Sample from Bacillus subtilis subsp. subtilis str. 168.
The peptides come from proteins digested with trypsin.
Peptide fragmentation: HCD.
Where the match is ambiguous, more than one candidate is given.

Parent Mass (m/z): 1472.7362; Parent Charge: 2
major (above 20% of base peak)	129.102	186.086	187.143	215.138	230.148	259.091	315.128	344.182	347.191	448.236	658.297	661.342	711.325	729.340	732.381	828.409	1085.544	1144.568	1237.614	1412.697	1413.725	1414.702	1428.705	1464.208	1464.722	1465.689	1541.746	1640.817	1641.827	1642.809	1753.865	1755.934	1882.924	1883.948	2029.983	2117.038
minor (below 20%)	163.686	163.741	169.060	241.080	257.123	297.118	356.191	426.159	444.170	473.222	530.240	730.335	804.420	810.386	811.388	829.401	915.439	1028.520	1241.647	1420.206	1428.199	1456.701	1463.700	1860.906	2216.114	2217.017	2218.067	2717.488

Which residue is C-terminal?
Alanine [A].

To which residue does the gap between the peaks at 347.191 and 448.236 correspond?
The observed gap, 101.045, agrees with the residue mass of threonine (T), 101.048.

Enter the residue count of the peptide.
Its length is 28 residues.

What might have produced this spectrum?
* TLEEGQAVSFEIVEGNRGPQAANVTKEA - almost certain

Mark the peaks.
y3: 347.191
y4: 448.236
y6: 661.342
y7: 732.381
y10: 1028.520
y11: 1085.544
y12: 1241.647
y14: 1412.697
y15: 1541.746
y16: 1640.817
y18: 1882.924
y19: 2029.983
y20: 2117.038
y21: 2216.114
b2: 215.138
b3: 344.182
b4: 473.222
b5: 530.240
b6: 658.297
b7: 729.340
b8: 828.409
b9: 915.439
b27++: 1428.199
b7-H2O: 711.325
b8-H2O: 810.386
b8-NH3: 811.388
a2: 187.143
p-H2O++: 1463.700
p-NH3++: 1464.208
internal-GQ: 186.086
internal-TK: 230.148
internal-EE-H2O: 241.080
internal-GQA: 257.123
internal-EE: 259.091
internal-EGQ-H2O: 297.118
internal-EGQ: 315.128
internal-GQAV: 356.191
internal-EEGQ: 444.170
b27++ isotope: 1428.705
p-NH3++ isotope: 1464.722
y16 isotope: 1641.827